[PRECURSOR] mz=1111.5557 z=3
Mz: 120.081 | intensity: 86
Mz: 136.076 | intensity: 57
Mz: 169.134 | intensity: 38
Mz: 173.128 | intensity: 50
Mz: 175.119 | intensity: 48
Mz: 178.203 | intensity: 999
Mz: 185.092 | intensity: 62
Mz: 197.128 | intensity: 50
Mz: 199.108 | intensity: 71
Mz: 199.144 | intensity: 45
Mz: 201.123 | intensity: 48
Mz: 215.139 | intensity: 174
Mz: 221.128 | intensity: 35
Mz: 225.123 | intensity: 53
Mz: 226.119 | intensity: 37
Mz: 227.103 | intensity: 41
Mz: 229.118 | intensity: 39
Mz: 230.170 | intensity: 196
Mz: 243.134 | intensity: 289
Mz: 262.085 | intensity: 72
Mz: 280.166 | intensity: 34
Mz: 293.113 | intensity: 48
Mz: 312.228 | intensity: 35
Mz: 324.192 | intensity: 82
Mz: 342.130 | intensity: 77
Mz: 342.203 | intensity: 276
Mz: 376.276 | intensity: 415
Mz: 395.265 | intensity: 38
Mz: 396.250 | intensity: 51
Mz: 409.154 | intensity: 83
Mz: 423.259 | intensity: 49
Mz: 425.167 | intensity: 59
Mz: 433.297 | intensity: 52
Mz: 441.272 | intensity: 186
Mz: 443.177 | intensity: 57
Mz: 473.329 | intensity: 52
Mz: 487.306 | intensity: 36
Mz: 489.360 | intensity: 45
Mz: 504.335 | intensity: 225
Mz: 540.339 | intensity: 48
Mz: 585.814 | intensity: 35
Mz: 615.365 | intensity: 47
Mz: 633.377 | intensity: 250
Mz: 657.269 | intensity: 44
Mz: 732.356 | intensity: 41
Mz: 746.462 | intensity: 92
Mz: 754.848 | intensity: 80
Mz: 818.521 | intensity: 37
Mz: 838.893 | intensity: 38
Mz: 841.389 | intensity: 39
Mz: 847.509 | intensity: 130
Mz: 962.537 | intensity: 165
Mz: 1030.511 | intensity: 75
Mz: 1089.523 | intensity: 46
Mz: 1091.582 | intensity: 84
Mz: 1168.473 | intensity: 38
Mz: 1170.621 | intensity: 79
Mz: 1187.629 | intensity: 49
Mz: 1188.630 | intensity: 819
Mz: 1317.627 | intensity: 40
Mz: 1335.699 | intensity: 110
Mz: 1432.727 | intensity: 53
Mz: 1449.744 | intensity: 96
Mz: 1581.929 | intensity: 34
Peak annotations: y1 +K[TMT6plex] 376.276; y2 +Q 504.335; y3 +E 633.377; y4 +L 746.462; y5 +T 847.509; y8 +PED 1188.630; y9 +F 1335.699; y10 +N 1449.744; b2 +EL 243.134; b3 +V 342.203; b4 +V 441.272; b5 +V 540.339; y2-NH3 487.306; y3-H2O 615.365; y8-H2O 1170.621; y8-H2O++ 585.814; y10-NH3 1432.727; b2-H2O 225.123; b3-H2O 324.192; b4-H2O 423.259; a2 215.139; int. PV-CO 169.134; int. VT-CO 173.128; int. SP 185.092; int. PV 197.128; int. PE-CO 199.108; int. VV 199.144; int. VT 201.123; int. PE 227.103; int. M[Oxidation]N 262.085; int. LVV 312.228; int. PED 342.130; int. FM[Oxidation]N 409.154; int. PEDT 443.177; imm(F) 120.081; imm(Y) 136.076; cleaved tag 230.170
Assignment: ELVVVYGTTENSPVTFM[Oxidation]NFPEDTLEQK[TMT6plex] (fairly confident, 95%); else ELVVVYGTTENSP[Oxidation]VTFMNFPEDTLEQK[TMT6plex] (doubtful, 5%)
The doubt is over which residue is modified.
Chemical formula: C146[13C]4H231N32[15N]O50S
Calculated mass: 3331.6373 Da
Bond coverage: 12 of 26

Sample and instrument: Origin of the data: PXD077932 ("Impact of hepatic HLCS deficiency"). The sample was prepared from Mus musculus. The sample: run type: fraction series; material: liver; genotype: Hlcs floxed; time: 24 h fasted; tmt mix: eGFP-injected control and iCre-injected Hlcs liver knockout; fraction: 15. Digestion protease: trypsin. The measurements used Orbitrap Fusion Lumos as the mass spectrometer and HCD for fragmentation.